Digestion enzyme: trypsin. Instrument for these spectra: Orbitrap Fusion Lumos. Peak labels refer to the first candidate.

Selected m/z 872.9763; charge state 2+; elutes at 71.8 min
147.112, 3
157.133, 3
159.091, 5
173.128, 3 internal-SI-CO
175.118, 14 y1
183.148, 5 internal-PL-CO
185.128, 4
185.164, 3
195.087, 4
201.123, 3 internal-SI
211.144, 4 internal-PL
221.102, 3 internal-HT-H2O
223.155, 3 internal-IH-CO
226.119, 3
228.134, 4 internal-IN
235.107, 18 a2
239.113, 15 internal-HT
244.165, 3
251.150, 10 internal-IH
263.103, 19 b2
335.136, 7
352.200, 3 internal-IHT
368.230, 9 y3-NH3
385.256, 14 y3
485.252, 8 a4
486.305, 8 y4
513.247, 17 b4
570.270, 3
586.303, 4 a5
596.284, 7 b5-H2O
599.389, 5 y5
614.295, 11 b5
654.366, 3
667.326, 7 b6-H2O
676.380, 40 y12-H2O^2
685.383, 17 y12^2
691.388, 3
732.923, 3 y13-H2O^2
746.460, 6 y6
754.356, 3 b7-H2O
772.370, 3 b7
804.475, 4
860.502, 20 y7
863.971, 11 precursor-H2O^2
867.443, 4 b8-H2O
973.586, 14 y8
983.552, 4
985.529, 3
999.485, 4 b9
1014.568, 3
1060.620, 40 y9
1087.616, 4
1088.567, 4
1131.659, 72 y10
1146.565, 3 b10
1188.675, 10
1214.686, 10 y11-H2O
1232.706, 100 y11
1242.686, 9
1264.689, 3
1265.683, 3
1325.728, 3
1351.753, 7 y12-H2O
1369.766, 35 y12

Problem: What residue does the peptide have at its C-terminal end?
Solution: Arginine [R].

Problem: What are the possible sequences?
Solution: DFIHTASINFLTPLR [0.99]

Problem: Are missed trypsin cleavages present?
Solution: Count: 0.